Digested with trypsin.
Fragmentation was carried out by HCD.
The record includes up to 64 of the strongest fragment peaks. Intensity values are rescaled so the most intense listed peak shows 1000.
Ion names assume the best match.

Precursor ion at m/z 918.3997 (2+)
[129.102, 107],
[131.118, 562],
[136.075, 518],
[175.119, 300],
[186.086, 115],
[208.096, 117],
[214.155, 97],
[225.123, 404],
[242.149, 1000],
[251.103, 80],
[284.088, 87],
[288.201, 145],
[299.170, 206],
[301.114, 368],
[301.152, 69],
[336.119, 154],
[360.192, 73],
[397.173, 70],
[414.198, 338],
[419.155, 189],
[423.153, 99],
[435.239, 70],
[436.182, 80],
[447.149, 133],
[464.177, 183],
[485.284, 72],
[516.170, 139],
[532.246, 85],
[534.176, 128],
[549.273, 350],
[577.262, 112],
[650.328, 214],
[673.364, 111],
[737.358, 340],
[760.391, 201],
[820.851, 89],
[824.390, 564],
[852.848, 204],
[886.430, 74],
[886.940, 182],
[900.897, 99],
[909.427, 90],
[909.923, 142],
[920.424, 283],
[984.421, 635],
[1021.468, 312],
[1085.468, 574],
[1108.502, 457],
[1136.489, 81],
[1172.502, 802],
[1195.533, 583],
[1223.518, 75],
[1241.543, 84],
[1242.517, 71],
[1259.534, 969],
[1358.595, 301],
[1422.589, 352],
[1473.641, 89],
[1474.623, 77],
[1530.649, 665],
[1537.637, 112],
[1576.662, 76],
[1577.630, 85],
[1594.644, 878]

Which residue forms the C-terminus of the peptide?
Arginine [R].

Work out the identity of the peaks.
imm(Y) 136.075 | y1 175.119 | QG internal 186.086 | a2 214.155 | b2-NH3 225.123 | b2 242.149 | YS internal 251.103 | y2 288.201 | b3 299.170 | QGD internal 301.114 | GDY internal 336.119 | b4-NH3 397.173 | b4 414.198 | GDYS internal 423.153 | y3 435.239 | QGDY internal 464.177 | y4-CH4SO 485.284 | b5 577.262 | y5 650.328 | y6-CH4SO 673.364 | y6 737.358 | y7-CH4SO 760.391 | y7 824.390 | y15-H2O++ 852.848 | y8-CH4SO 920.424 | y8 984.421 | y9-CH4SO 1021.468 | y9 1085.468 | y10-CH4SO 1108.502 | y10 1172.502 | y11-CH4SO 1195.533 | y11-NH3 1242.517 | y11 1259.534 | y12-CH4SO 1358.595 | y12 1422.589 | y14-CH4SO 1530.649 | y14-NH3 1577.630 | y14 1594.644

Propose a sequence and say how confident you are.
IQGDYSSTC[Carbamidomethyl]SSTNM[Oxidation]LR (0.99)

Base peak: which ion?
The peak at m/z 242.149 is b2: the first 2 residues (IQ), charge 1+.

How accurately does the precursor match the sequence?
The calculated m/z is 918.3986, so the error is +1.2 ppm.

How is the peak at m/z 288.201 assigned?
The signal at m/z 288.201 is annotated y2: the last 2 residues (LR), charge 1+.